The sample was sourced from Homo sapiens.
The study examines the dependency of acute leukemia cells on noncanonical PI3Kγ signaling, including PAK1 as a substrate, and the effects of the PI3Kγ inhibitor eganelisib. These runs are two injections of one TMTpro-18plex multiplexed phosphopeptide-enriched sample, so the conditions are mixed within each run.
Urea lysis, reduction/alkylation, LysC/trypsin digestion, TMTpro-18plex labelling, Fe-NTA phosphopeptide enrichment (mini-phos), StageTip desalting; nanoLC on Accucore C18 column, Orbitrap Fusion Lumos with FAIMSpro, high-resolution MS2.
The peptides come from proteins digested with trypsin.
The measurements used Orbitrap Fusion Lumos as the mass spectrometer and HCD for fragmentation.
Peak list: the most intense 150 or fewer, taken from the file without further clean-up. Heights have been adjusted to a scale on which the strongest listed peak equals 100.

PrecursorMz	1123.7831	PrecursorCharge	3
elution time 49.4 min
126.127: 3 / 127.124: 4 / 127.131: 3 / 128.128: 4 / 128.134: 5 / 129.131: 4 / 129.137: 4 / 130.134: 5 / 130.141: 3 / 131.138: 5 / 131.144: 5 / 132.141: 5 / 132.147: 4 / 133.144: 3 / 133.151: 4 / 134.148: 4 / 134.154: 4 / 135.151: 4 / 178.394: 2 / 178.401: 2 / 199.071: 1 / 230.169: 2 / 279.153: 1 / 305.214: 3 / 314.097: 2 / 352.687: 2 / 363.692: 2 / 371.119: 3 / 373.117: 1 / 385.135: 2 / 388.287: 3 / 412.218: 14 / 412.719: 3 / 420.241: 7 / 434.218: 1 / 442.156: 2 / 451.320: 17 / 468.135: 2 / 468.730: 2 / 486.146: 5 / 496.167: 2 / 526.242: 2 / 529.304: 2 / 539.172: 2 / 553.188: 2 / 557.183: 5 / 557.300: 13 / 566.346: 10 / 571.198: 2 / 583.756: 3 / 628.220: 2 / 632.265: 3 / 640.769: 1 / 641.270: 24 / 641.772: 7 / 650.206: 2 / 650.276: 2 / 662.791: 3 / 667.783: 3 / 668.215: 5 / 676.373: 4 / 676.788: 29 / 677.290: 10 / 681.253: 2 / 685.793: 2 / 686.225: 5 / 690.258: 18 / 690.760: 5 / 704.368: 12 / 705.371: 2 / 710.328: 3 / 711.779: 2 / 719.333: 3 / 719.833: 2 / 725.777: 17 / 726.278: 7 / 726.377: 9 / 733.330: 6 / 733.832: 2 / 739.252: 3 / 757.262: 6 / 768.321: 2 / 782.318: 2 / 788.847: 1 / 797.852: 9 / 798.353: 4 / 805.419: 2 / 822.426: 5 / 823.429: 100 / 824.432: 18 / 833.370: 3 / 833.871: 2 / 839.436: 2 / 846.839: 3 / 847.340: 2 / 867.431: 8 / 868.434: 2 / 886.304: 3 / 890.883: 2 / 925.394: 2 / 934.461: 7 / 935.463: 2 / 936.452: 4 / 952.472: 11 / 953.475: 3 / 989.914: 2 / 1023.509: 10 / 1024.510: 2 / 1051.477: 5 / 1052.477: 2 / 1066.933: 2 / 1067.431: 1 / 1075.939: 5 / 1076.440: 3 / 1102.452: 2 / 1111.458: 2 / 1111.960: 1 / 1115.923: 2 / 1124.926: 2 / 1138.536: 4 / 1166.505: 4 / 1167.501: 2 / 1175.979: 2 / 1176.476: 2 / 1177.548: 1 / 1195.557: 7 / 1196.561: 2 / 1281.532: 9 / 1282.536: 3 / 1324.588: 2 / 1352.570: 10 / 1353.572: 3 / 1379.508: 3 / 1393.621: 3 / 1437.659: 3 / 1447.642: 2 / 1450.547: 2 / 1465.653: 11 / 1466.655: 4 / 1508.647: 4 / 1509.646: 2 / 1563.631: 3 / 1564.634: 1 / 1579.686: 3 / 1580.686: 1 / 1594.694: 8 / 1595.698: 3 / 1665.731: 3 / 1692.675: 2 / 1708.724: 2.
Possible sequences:
1. [+304.2071]-DHFYS[+79.9663]DDDAIEADS[+79.9663]EGDAEPC[+57.0215]DK[+304.2071]	secure, 99%
Mods: a TMTpro tag on the N-terminus, phosphorylation on S5, phosphorylation on S14, carbamidomethylation on C21 and a TMTpro tag on K23; Calculated monoisotopic mass: 3368.3239 Da; Bond coverage: 17 of 22; Source protein: RRP15-like protein (RRP15, Q9Y3B9); Residues the ladder does not order: S5-D8, A12-S14
Annotation: y1 (451.320); y2 (566.346); y3 (726.377); y3^2+ (363.692); y4 (823.429); y4^2+ (412.218); y5 (952.472); y6 (1023.509); y7 (1138.536); y8 (1195.557); y9 (1324.588); b1 (420.241); b2 (557.300); b2^2+ (279.153); b3 (704.368); b3^2+ (352.687); b4 (867.431); b4^2+ (434.218); b8 (1379.508); b8^2+ (690.258); b9 (1450.547); b9^2+ (725.777); b10 (1563.631); b10^2+ (782.318); b11 (1692.675); b11^2+ (846.839); y4-18 (805.419); y5-18 (934.461); y8-18 (1177.548); y10-98 (1393.621); y11-98 (1508.647); y12-98 (1579.686); y13-98 (1708.724); b5-98 (936.452); b5-98^2+ (468.730); b6-98 (1051.477); b6-98^2+ (526.242); b7-98 (1166.505); b7-98^2+ (583.756); b8-98 (1281.532); b8-98^2+ (641.270); b8-18^2+ (681.253); b9-98 (1352.570); b9-98^2+ (676.788); b10-98 (1465.653); b10-98^2+ (733.330); b11-98 (1594.694); b11-98^2+ (797.852); b12-98 (1665.731); b12-98^2+ (833.370); b13-98^2+ (890.883); a2 (529.304); a3 (676.373); a4 (839.436); int. PC[+57.0215]D (373.117); whole tag (305.214); reporter ion (126.127); reporter ion (127.124); reporter ion (127.131); reporter ion (128.128); reporter ion (128.134); reporter ion (129.131); reporter ion (129.137); reporter ion (130.134); reporter ion (130.141); reporter ion (131.138); reporter ion (131.144); reporter ion (132.141); reporter ion (132.147); reporter ion (133.144); reporter ion (133.151); reporter ion (134.148); reporter ion (134.154); reporter ion (135.151); y4^2+ isotope (412.719); b8-98^2+ isotope (641.772); b9-98^2+ isotope (677.290); b8^2+ isotope (690.760); b3 isotope (705.371); b9^2+ isotope (726.278); b10-98^2+ isotope (733.832); b11-98^2+ isotope (798.353); y4 isotope (824.432); b12-98^2+ isotope (833.871); b11^2+ isotope (847.340); b4 isotope (868.434); y5-18 isotope (935.463); y5 isotope (953.475); y6 isotope (1024.510); b6-98 isotope (1052.477); b7-98 isotope (1167.501); y8 isotope (1196.561); b8-98 isotope (1282.536); b9-98 isotope (1353.572); b10-98 isotope (1466.655); y11-98 isotope (1509.646); b10 isotope (1564.634); y12-98 isotope (1580.686); b11-98 isotope (1595.698)